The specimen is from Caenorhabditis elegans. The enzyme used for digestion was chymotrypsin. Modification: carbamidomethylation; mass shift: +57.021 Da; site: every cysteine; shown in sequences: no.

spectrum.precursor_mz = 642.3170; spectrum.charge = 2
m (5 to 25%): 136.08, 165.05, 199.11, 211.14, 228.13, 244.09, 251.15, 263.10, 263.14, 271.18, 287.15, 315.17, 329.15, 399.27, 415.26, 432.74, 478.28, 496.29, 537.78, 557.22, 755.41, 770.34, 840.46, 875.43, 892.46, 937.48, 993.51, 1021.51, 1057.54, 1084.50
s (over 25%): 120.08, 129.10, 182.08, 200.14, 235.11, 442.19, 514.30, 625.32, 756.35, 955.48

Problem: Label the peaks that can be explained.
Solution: y(1) 182.08, y(2) 329.15, y(6) 770.34, y(9) 1084.50, b(2) 200.14, b(3) 271.18, b(4) 399.27, b(5) 514.30, b(8) 840.46, b(9) 955.48, b(5)-H2O 496.29, b(9)-H2O 937.48, int(PT) 199.11, int(DF-CO) 235.11, int(QD) 244.09, int(DF) 263.10, int(AKD) 315.17, int(DPTQ) 442.19, imm F 120.08, imm Y 136.08

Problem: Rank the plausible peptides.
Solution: AKAKDPTQDFY - near certain

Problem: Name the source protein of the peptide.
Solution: Endoplasmin homolog (enpl-1, Q22235), residues 645 to 655.